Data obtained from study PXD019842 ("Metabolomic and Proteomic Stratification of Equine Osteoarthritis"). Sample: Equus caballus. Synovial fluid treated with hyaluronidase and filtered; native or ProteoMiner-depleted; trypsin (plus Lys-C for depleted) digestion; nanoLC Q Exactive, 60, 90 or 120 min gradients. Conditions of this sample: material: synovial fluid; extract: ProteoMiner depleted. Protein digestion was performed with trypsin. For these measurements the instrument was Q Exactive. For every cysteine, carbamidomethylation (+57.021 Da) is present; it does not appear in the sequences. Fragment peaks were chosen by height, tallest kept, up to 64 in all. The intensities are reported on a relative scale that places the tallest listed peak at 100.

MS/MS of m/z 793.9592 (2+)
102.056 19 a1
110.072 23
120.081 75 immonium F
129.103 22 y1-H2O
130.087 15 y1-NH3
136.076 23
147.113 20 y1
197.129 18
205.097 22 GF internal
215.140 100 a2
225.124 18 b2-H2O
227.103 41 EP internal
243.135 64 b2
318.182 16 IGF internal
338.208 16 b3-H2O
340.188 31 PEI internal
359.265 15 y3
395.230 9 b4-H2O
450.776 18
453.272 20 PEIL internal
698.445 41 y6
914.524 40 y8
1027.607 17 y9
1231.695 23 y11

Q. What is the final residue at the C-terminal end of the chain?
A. K, that is, lysine.

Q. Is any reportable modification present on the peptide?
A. No, there is none to report.

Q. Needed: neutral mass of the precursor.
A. From (m/z − 1.00728) × 2 we get 1585.904 Da.

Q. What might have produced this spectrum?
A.
1) ELIGFLSEPEILVK: 0.99

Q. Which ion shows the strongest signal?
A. That's a2 at m/z 215.140, in other words the first 2 residues (EL), charge 1+, minus CO.

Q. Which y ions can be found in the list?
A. y1, y3, y6, y8, y9 and y11.